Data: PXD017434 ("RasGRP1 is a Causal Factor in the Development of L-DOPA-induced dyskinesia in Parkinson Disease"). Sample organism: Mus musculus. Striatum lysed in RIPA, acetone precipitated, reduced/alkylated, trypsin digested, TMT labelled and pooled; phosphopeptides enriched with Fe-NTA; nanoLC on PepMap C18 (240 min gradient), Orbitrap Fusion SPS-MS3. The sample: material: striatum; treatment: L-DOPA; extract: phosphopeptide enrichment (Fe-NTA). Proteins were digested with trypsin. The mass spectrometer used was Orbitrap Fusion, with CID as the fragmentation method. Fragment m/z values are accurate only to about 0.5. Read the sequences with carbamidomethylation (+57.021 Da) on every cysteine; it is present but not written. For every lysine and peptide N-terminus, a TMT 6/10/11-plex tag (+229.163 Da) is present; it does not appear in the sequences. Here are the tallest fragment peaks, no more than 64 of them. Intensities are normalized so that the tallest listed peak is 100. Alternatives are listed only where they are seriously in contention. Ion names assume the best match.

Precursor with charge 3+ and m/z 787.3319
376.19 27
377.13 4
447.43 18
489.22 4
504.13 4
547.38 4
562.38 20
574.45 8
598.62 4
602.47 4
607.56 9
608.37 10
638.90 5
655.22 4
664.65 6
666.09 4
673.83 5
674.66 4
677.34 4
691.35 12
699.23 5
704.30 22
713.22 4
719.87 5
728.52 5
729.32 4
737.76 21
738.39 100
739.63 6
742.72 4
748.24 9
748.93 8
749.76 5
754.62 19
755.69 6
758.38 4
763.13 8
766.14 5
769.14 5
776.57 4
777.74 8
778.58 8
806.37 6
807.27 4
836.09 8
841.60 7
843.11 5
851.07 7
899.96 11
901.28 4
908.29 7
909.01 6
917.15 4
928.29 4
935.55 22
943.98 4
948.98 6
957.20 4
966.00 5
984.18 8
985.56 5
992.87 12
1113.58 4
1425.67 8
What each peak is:
y1+: 376.19
y1+ isotope: 377.13
y2+: 447.43
y3+: 562.38
b9-H3PO4++: 607.56
y9++: 666.09
y4+: 691.35
b10-H2O++: 704.30
b11++: 777.74
y5+: 806.37
b13-H3PO4++: 851.07
b13++: 899.96
y6+: 935.55
b15-H3PO4++: 943.98
b15-H2O++: 984.18
b8-H3PO4+: 1113.58
b10+: 1425.67
Candidate sequences:
  ESSDS(ph)TNT(ph)TIEDEDAK (unlikely)
  ESS(ph)DSTNT(ph)TIEDEDAK (unlikely)
  ES(ph)SDSTNT(ph)TIEDEDAK (unlikely)
  ESS(ph)DS(ph)TNTTIEDEDAK (unlikely)
Same sequence; the site is what is uncertain.
Measured neutral mass: 2358.974 Da